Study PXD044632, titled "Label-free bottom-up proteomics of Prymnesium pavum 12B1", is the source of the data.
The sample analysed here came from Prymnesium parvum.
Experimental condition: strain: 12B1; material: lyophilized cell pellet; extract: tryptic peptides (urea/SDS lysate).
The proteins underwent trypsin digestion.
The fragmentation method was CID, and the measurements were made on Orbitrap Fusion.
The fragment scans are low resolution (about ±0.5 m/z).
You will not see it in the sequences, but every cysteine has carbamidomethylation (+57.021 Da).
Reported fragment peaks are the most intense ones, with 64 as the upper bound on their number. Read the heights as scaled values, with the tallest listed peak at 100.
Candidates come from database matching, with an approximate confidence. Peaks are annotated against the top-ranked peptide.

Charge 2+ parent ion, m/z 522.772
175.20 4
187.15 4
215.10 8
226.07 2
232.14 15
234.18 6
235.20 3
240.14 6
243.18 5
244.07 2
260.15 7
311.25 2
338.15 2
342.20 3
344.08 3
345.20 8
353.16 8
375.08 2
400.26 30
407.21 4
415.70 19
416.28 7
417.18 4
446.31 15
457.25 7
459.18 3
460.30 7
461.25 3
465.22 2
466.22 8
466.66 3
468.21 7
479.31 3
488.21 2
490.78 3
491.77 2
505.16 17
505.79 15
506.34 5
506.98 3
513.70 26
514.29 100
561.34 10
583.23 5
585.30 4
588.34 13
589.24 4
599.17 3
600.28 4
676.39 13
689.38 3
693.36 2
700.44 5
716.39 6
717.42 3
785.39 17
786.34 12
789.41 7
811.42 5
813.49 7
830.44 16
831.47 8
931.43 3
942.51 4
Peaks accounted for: y1 +R = 175.20, y2 +G = 232.14, y3 +I = 345.20, y4 +D = 460.30, y5 +Q = 588.34, y6 +Q = 716.39, y7 +N = 830.44, y7(2+) = 415.70, y8 +T = 931.43, y8(2+) = 466.22, b4 = 457.25, b5 +Q = 585.30, b6 +D = 700.44, b3-H2O = 311.25, a2 = 187.15, a7 = 785.39, precursor-H2O(2+) = 513.70, y4+i = 461.25, y5+i = 589.24, y6+i = 717.42, y7+i = 831.47
Leading candidate: LTNQQDIGR
How sure: almost certain, 99%
Molecular formula: C42H73N15O16; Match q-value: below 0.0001; Protein match: Dynein heavy chain (AB1Y20_010554, A0AB34ISL0); Location: 2720-2728; Protein's organism: Prymnesium parvum; Order taken from the database: none